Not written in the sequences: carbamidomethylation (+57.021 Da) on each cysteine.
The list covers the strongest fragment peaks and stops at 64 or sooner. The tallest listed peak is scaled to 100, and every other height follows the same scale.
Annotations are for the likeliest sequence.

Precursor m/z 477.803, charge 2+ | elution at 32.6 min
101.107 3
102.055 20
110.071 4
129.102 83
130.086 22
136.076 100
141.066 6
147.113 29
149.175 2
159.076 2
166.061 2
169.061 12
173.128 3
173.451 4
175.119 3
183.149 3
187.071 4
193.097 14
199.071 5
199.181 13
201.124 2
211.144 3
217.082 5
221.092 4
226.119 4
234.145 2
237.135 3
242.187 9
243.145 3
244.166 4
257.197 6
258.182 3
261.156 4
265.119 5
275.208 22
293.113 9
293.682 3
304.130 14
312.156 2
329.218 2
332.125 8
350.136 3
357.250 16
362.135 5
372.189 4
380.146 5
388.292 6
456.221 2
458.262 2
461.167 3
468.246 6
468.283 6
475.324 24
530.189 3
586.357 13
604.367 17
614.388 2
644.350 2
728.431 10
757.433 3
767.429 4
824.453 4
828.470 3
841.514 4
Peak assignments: y1 (147.113) | y3 (357.250) | y5 (614.388) | y6 (728.431) | y7 (841.514) | y1-H2O (129.102) | y1-NH3 (130.086) | y2-H2O (242.187) | y4-H2O (468.283) | a2 (199.181) | imm(K) (101.107) | imm(E) (102.055)
Sequence: IINKEPIK, 95%
Mods: none
Elemental formula: C44H79N11O12
Share of listed intensity explained: 36%
Backbone bonds with an ion: 5 of 7
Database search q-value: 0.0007
Taxon: Fusobacterium nucleatum

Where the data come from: The origin of the sample is Fusobacterium nucleatum subsp. nucleatum ATCC 23726. The study maps transcript 5' and 3' ends in Fusobacterium nucleatum and characterises FoxJ, a sigma E-dependent small RNA. Proteomics compared cells overexpressing FoxJ from a plasmid with empty-plasmid controls, by analysis of an excised SDS gel band and by label-free total proteome analysis. Gel band excision with in-gel trypsin digestion, or reduction/alkylation, acetone precipitation, Lys-C/trypsin digestion of total protein; nanoLC-MS/MS on Orbitrap Fusion ETD with EASY-nLC 1000; MaxQuant label-free quantification. Sample details: strain: ATCC 23726; material: cells; genome: NZ_CP028109.1. The protease here was trypsin. Mass spectrometer: Orbitrap Fusion. Fragmentation method: HCD.